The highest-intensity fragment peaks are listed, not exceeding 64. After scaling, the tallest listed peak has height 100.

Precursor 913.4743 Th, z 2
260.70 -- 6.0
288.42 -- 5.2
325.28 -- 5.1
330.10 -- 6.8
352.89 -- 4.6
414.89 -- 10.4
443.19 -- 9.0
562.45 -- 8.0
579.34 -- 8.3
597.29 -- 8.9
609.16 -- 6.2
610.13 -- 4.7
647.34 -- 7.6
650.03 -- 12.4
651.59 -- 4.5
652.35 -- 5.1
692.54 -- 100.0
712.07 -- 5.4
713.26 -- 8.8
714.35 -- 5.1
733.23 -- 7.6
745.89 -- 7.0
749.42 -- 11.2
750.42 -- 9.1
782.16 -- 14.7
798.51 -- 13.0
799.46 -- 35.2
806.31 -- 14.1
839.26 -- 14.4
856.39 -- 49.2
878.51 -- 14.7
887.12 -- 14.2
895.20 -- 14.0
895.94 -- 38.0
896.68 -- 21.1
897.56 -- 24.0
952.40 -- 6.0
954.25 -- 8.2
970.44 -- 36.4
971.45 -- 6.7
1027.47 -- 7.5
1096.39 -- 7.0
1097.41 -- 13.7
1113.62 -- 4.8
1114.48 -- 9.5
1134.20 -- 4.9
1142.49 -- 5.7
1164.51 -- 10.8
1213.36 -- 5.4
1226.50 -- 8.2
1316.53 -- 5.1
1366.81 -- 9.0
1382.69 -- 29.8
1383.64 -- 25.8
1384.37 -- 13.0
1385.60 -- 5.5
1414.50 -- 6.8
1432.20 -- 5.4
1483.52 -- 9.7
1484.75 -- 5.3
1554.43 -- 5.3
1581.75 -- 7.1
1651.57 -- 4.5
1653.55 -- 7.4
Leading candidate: TLQEQLE(+14.02)NGPNTQLAR (prob. 90%)
Modified residues: methylation on E7 | Formula: C76H128N24O28 | Calculated mass: 1824.9330 Da | Precursor error: +0.6 ppm | Matched intensity: 24% | Bonds covered: 5 of 15 | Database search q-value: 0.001 | Source protein: Ribosome-binding protein 1 (RRBP1, Q9P2E9) | Position in protein: 782-797 | Neutral mass: 1824.934 Da
Peak assignments: 325.28 = b3-H2O, 713.26 = b6, 714.35 = b6 iso1, 799.46 = y7, 806.31 = y14++, 839.26 = b7-NH3 or y8-NH3, 856.39 = y8 or b7, 970.44 = y9, 971.45 = y9 iso1, 1027.47 = b9, 1113.62 = y10, 1226.50 = y11

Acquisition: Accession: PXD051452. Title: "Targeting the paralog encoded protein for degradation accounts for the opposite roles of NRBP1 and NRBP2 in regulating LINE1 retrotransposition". In terms of species, the sample is from Homo sapiens. Proteolytic enzyme: trypsin. Expect fragment mass errors of up to 0.5 m/z.